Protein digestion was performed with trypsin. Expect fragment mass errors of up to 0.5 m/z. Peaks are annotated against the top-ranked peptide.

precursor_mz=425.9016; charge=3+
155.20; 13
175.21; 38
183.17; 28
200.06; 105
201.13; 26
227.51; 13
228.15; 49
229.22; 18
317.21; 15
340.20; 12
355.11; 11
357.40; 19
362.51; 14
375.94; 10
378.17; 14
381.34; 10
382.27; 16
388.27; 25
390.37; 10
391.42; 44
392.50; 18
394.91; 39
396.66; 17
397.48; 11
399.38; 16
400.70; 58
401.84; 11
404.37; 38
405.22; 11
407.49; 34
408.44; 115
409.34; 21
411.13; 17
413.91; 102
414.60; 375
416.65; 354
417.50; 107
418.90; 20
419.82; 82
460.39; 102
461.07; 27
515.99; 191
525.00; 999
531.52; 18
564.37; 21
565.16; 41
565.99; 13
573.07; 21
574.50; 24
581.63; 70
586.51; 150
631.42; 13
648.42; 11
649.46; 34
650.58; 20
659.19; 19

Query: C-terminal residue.
Lysine, K.

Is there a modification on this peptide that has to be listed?
No, none to report.

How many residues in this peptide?
Peptide length = 12 residues.

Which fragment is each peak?
m/z 200.06: a2+
m/z 228.15: b2+
m/z 416.65: y8++ or b8++
m/z 419.82: prec-H2O+++
m/z 460.39: y9++
m/z 515.99: y10-H2O++
m/z 525.00: y10++

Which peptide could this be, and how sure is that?
NLESAQSTAVKK [near certain]

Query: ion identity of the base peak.
The peak at m/z 525.00 comes from y10++, that is, the last 10 residues (ESAQSTAVKK), charge 2+.

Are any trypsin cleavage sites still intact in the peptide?
1 found, after K11.